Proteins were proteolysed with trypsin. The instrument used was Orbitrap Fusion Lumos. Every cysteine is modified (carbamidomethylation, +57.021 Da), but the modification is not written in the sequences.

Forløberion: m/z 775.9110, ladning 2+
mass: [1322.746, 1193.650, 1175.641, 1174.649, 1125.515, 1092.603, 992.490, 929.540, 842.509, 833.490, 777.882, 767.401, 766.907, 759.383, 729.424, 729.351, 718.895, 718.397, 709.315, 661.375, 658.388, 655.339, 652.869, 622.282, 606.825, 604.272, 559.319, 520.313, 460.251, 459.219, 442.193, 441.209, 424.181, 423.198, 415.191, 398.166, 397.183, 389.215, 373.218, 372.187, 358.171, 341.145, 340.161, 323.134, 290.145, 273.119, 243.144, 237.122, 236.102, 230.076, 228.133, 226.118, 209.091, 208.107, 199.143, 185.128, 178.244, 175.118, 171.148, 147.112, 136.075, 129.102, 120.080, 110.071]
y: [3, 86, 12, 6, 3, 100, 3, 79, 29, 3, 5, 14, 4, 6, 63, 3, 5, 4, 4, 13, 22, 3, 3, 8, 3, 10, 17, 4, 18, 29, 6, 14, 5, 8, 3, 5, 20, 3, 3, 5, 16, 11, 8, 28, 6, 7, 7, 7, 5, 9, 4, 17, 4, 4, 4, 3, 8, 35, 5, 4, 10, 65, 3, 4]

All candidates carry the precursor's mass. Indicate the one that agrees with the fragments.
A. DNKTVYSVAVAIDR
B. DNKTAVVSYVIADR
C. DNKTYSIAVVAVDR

Candidate C: DNKTYSIAVVAVDR. A count of matched b and y ions gives 9 for A, 9 for B and 18 for C.

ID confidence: 99%
Peak assignments:
immonium Y 136.075
internal-VV-CO 171.148
y1 175.118
internal-IA 185.128
internal-VV 199.143
b2 230.076
internal-NK 243.144
y2-NH3 273.119
y2 290.145
b3-H2O 340.161
b3-NH3 341.145
b3 358.171
y3-NH3 372.187
y3 389.215
b4-H2O 441.209
b4-NH3 442.193
b4 459.219
y4 460.251
y5 559.319
b5-H2O 604.272
b5 622.282
y12-NH3²⁺ 652.869
y6 658.388
y12²⁺ 661.375
b6 709.315
y13²⁺ 718.397
y13²⁺+i 718.895
y7 729.424
parent-H2O²⁺ 766.907
parent-NH3²⁺ 767.401
y8 842.509
y9 929.540
y10 1092.603
y11-H2O 1175.641
y11 1193.650